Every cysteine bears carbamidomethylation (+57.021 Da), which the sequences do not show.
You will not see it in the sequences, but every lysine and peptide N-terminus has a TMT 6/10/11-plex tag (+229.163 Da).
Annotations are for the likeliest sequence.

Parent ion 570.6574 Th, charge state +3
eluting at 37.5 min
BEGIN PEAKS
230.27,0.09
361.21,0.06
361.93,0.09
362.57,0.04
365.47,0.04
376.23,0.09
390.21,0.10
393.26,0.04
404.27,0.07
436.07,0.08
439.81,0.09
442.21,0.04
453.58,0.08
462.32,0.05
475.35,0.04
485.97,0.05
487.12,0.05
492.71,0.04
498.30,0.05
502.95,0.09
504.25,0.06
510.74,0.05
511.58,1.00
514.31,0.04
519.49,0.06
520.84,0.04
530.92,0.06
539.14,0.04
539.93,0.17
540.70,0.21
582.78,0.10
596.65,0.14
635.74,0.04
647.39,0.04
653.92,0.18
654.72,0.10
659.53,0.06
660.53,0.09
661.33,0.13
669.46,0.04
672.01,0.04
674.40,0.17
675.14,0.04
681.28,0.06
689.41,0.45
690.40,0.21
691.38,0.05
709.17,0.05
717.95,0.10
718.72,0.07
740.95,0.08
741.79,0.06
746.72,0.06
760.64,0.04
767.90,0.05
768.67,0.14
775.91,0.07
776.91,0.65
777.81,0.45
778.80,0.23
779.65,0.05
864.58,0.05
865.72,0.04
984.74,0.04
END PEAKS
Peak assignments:
m/z 511.58: b5²⁺
m/z 689.41: y6
m/z 690.40: y6 isotope
m/z 539.93: b6²⁺
m/z 596.65: b7²⁺
m/z 768.67: b10²⁺
m/z 661.33: b8²⁺
m/z 390.21: y3
m/z 717.95: b9²⁺
m/z 376.23: b2²⁺
m/z 659.53: y10²⁺
m/z 393.26: b1
Possible sequences:
1. YKGVDGIENTR (0.99)
Modified residues: only the fixed ones | Formula: C69[13C]8H126N18[15N]2O23 | Precursor mass error: -0.6 ppm | Intensity explained: 36% | From protein: Plastid light harvesting protein (PECAL_5P18090, A0A8J2SUI6) | Species: Pelagomonas calceolata | Measured neutral mass: 1708.950 Da | Order not fixed by the main ion series: G3-D5

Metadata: Sample origin: Pelagomonas calceolata. Peptides were produced with trypsin as the protease. For these measurements the instrument was LTQ Orbitrap Velos and fragmentation was done by CID. Fragment tolerance: 0.5 m/z.